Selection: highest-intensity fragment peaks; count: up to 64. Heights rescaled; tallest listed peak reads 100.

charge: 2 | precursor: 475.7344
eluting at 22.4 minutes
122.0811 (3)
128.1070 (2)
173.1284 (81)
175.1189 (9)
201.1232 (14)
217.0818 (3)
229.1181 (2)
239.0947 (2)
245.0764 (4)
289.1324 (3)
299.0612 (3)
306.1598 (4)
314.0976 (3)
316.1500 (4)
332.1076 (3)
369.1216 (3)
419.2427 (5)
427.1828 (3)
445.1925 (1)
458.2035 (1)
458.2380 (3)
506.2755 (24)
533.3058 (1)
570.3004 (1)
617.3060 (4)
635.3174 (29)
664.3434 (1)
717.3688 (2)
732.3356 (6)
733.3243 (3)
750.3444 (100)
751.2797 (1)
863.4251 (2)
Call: SLDESLMR
Probability: 99%
Alternative assignments: none close
Modifications: none
Calculated monoisotopic mass: 949.4539 Da
Precursor mass error: +0.4 ppm
Bonds covered: 7 of 7
Measured neutral mass: 949.454 Da
Order not fixed by the main ion series: none
Fragment matches:
173.13  a2
175.12  y1
201.12  b2
217.08  ES internal
229.12  LD internal
245.08  DE internal
289.13  y2-NH3
306.16  y2
314.10  DES-H2O internal
316.15  b3
332.11  DES internal
419.24  y3
427.18  b4-H2O
445.19  b4
506.28  y4
617.31  y5-H2O
635.32  y5
732.34  y6-H2O
733.32  y6-NH3
750.34  y6
863.43  y7

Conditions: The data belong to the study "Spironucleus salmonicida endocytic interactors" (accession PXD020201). The sample was prepared from Spironucleus salmonicida. Digestion of the proteins employed trypsin. Note that the instrument was Orbitrap Fusion Lumos.